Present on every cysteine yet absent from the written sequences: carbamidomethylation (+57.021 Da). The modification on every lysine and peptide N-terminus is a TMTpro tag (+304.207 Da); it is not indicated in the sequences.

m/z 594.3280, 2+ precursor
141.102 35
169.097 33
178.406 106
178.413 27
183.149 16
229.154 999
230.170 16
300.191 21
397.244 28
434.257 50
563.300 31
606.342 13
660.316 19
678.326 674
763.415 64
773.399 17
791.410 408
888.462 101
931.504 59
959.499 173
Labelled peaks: y2+ = 229.154, y3+ = 300.191, y4+ = 397.244, b1+ = 434.257, b2+ = 563.300, b3+ = 678.326, b4+ = 791.410, b5+ = 888.462, b6+ = 959.499, b3-H2O+ = 660.316, b4-H2O+ = 773.399, a4+ = 763.415, a6+ = 931.504, internal-PA-CO = 141.102, internal-PA = 169.097
What it could be:
* EEDIPAPL (confidence 0.99)
Modified residues: only the fixed ones; Elemental formula: C47[13C]7H87N9[15N]2O18; Theoretical neutral mass: 1186.6406 Da; Bonds covered: 6 of 7; Measured neutral mass: 1186.641 Da; Termini: one end was not made by the enzyme; Order taken from the database: P7-L8

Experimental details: Organism: Homo sapiens. Sample conditions: strain: HCT116; material: cell lysate; extract: soluble fraction after 48-58 °C heat gradient; multiplexed treatments: water control, O-acetyl-ADP-ribose, ADP-ribose, nicotinamide, NAD, AMP (1 mM each). Proteins were proteolysed with trypsin. These are HCD spectra acquired on Orbitrap Fusion Lumos.